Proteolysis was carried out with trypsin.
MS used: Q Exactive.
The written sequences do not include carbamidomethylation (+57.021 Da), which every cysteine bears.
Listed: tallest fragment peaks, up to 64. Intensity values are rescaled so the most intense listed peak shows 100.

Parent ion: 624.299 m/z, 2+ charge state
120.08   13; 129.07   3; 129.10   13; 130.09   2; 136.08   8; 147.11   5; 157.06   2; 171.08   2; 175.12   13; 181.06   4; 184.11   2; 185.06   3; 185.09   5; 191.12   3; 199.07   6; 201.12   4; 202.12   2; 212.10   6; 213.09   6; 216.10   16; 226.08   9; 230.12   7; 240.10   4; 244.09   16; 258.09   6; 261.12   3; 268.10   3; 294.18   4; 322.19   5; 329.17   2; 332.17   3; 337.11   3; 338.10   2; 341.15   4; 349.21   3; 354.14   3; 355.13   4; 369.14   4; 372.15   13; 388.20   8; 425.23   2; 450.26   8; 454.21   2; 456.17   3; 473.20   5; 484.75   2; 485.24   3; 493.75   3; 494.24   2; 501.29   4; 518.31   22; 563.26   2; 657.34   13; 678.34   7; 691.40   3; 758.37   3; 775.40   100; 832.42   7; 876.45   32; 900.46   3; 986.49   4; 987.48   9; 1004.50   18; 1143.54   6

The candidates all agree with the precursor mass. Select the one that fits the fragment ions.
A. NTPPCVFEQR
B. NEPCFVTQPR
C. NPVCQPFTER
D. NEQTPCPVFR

It's D: NEQTPCPVFR. Compare the matched b and y ions: 3 for A, 5 for B, 2 for C and 11 for D.

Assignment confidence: high, 99%
Labelled peaks: {"Imm-F": 120.08, "y1": 175.12, "internal QT-CO": 202.12, "internal QT-H2O": 212.10, "a2": 216.10, "b2-H2O": 226.08, "internal QT": 230.12, "b2": 244.09, "y2": 322.19, "b3-H2O": 354.14, "b3-NH3": 355.13, "b3": 372.15, "y6++": 388.20, "internal PCPV": 454.21, "b4-NH3": 456.17, "b4": 473.20, "y8-H2O++": 493.75, "y8-NH3++": 494.24, "y4-NH3": 501.29, "y4": 518.31, "y5": 678.34, "y6-NH3": 758.37, "y6": 775.40, "y7": 876.45, "y8-H2O": 986.49, "y8-NH3": 987.48, "y8": 1004.50}